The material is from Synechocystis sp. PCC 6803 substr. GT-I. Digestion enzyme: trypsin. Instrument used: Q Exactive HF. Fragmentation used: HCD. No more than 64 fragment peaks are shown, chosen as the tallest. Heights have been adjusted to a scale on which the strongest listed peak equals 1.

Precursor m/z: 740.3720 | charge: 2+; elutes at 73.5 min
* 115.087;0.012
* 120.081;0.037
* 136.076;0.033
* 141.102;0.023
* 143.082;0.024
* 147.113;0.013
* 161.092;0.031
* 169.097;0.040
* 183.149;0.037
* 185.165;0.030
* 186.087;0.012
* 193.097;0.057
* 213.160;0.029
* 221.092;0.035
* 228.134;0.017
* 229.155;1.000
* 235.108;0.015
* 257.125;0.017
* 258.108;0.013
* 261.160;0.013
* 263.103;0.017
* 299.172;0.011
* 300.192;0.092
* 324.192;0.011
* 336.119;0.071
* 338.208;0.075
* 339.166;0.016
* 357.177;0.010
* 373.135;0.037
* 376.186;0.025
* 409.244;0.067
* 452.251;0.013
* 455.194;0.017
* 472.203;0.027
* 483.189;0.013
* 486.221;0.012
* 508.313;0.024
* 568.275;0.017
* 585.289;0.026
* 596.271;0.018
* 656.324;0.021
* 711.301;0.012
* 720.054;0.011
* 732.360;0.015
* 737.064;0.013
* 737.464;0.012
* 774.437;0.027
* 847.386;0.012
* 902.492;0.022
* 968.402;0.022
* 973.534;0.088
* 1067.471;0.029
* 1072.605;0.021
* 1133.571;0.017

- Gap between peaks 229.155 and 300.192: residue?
  A residue mass of 71.037, that of alanine (A), matches the observed gap of 71.037.

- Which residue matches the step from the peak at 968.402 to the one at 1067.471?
  A gap of 99.069 fits valine (V), residue mass 99.068.

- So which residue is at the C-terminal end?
  Residue: leucine or isoleucine (L/I).

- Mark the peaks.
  {"y2": 229.155, "y3": 300.192, "b2": 221.092, "b3": 336.119, "b4": 483.189, "b5": 596.271, "b6": 711.301, "b8": 968.402, "b9": 1067.471, "a2": 193.097, "a4": 455.194, "a5": 568.275, "int. AP-28": 141.102, "int. AP": 169.097, "int. VL-28": 185.165, "int. VL": 213.160, "int. QV": 228.134, "int. DF-28": 235.108, "int. EQ": 258.108, "int. FL": 261.160, "int. DF": 263.103, "int. EQV-18": 339.166, "int. EQV": 357.177, "int. DEQ": 373.135, "int. DFL": 376.186, "int. DEQV": 472.203, "int. LDEQ": 486.221, "F immonium": 120.081, "Y immonium": 136.076}

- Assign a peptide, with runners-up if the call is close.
  GYDFLDEQVLAPI [99%]